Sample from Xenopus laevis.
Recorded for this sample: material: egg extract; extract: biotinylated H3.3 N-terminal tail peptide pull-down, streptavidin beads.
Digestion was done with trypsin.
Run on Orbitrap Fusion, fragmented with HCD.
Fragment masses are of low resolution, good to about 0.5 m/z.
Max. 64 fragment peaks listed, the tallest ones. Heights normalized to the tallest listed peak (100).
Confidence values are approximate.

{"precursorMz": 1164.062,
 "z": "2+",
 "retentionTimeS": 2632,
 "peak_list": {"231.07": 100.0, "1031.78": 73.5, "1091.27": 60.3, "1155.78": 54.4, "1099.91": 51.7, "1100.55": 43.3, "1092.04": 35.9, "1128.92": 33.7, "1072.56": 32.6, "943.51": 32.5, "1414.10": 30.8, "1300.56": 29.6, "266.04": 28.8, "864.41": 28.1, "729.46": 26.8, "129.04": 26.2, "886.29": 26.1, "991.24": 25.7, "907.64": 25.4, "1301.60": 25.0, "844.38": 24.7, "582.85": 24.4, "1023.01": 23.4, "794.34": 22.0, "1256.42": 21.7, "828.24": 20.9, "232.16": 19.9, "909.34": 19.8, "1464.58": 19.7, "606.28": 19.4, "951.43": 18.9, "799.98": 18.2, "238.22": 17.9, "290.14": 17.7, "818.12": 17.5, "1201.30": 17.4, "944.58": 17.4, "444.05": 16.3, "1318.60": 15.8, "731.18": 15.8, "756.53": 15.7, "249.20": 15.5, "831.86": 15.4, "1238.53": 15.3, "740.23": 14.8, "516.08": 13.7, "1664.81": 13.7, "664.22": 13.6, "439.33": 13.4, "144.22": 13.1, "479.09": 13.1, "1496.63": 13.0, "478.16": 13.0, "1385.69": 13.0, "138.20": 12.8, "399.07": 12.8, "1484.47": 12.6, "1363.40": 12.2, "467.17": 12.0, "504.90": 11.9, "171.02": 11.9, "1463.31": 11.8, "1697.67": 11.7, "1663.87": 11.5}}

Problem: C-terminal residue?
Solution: Arginine [R].

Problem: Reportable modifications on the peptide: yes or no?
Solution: Modifications to report: none.

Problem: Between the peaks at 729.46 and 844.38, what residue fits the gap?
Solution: The match is aspartate (D): gap 114.92, residue mass 115.03.

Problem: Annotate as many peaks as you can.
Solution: 729.46 = y7+; 844.38 = y8+; 943.51 = y9+; 1072.56 = y10+; 1300.56 = y12+; 1663.87 = y15+; 1031.78 = y19++; 1099.91 = y20++; 266.04 = b2+; 478.16 = b4+; 664.22 = b6+; 864.41 = b8+; 799.98 = b14++; 1697.67 = b15+; 249.20 = b2-NH3+; 1238.53 = b11-NH3+; 238.22 = a2+; 944.58 = y9+ isotope; 1301.60 = y12+ isotope; 1664.81 = y15+ isotope

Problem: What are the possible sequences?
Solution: KHPDADSLYVEEVDVGEATPR
Probability: 0.99

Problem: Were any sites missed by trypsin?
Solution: n = 1; after K1.

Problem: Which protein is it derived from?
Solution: Aminoacyl tRNA synthetase complex-interacting multifunctional protein 1 S homeolog isoform X1 (aimp1.S, A0A8J0TR51), residues 195 to 215 (not unique: other genes encoding it, 2).